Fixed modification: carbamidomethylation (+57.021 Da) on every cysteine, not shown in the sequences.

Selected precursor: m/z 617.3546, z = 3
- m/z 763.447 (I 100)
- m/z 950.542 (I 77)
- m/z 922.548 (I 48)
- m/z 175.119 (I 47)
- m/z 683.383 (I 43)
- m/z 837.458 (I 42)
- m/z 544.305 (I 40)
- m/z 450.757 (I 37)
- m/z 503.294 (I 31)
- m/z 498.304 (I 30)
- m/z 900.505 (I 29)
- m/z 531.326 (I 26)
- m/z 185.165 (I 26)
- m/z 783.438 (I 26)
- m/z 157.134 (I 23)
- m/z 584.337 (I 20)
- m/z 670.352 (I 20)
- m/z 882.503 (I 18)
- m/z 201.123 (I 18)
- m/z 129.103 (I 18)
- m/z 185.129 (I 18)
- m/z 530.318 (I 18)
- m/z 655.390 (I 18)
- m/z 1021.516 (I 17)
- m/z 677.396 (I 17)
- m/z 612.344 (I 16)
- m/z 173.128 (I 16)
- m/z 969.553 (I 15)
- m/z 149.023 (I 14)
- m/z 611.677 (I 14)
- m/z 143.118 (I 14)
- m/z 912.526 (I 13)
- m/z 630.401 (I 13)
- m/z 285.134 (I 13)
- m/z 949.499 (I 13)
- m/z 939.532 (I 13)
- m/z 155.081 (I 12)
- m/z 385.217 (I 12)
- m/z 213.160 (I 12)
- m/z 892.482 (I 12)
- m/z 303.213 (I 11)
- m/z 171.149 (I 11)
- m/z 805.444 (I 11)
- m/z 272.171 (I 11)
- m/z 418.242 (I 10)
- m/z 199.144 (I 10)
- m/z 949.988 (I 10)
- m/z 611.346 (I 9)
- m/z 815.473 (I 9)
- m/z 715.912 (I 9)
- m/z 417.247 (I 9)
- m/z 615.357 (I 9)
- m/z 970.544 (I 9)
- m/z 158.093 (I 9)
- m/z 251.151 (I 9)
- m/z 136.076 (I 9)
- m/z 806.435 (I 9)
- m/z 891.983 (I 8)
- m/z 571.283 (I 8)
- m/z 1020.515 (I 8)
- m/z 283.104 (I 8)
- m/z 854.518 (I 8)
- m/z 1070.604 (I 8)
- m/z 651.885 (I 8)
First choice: RLLDGGAPGLHFITLNR
Confidence: very likely
Alternatives: n/a
Modifications: none
Chemical formula: C83H136N26O22
Calculated monoisotopic mass: 1849.0323 Da
Precursor mass error: +5.2 ppm
Explained intensity: 55%
Bonds covered: 9 of 16
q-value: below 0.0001
Protein's organism: Frankia alni
Observed mass: 1849.042 Da
Ion assignments: 763.447 -> y6, 950.542 -> b10, 922.548 -> a10, 175.119 -> y1, 683.383 -> b7, 837.458 -> b9, 544.305 -> b11²⁺, 450.757 -> y7²⁺, 503.294 -> y4, 498.304 -> b4, 900.505 -> y7, 584.337 -> y10²⁺, 882.503 -> y7-H2O, 655.390 -> a7, 612.344 -> b6, 611.677 -> precursor-NH3³⁺, 285.134 -> int HF, 155.081 -> int PG, 385.217 -> y3-NH3, 611.346 -> precursor-H2O³⁺, 158.093 -> y1-NH3, 251.151 -> int LH, 1070.604 -> y9

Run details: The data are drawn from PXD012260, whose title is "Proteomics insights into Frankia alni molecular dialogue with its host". The sample is from Frankia alni ACN14a. Sample conditions: strain: ACN14a. Cleavage enzyme: trypsin. Acquired on Q Exactive.